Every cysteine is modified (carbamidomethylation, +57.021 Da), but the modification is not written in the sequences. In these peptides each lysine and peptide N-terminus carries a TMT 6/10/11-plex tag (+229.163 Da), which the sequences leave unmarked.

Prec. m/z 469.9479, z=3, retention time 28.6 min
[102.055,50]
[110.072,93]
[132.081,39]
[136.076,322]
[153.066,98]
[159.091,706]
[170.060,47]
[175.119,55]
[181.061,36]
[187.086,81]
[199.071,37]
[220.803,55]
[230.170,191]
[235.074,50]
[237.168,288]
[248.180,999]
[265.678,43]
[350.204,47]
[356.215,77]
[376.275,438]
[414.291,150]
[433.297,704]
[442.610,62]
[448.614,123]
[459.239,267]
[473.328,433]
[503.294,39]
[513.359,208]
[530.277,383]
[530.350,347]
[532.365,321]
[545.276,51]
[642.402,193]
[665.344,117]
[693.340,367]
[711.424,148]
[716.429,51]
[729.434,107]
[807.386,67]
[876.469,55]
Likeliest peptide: IAVESM(ox)VGK
Match probability: 99%
Could also be: nothing close
Formula: C56[13C]8H112N12[15N]2O18S; Monoisotopic mass: 1406.8209 Da; Precursor error: +0.7 ppm; Explained intensity: 34%; Bonds covered: 7 of 8; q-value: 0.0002; Neutral mass: 1406.822 Da
Annotated peaks:
[102.055,50] = imm(E)
[110.072,93] = ?
[132.081,39] = ?
[136.076,322] = ?
[153.066,98] = ?
[159.091,706] = ?
[170.060,47] = ?
[175.119,55] = ?
[181.061,36] = ?
[187.086,81] = ?
[199.071,37] = ?
[220.803,55] = ?
[230.170,191] = cleaved tag
[235.074,50] = ?
[237.168,288] = ?
[248.180,999] = ?
[265.678,43] = ?
[350.204,47] = ?
[356.215,77] = ?
[376.275,438] = y1
[414.291,150] = b2
[433.297,704] = y2
[442.610,62] = ?
[448.614,123] = prec-CH4SO^3
[459.239,267] = ?
[473.328,433] = ?
[503.294,39] = ?
[513.359,208] = b3
[530.277,383] = ?
[530.350,347] = ?
[532.365,321] = y3
[545.276,51] = ?
[642.402,193] = b4
[665.344,117] = ?
[693.340,367] = ?
[711.424,148] = b5-H2O
[716.429,51] = ?
[729.434,107] = b5
[807.386,67] = ?
[876.469,55] = b6
Probably mixed in: NDAYWGPK [z=3] - b2 459.239, y2 473.328, b3 530.277, y3 530.350, b4 693.340, y4 716.429

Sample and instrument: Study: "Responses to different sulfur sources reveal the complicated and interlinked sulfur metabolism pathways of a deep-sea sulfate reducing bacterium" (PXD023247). Taxonomy: Oceanidesulfovibrio marinus. Sample conditions: run type: fraction series; strain: CS1; material: cells. Digest: trypsin. MS/MS on Q Exactive Plus, fragmentation by HCD.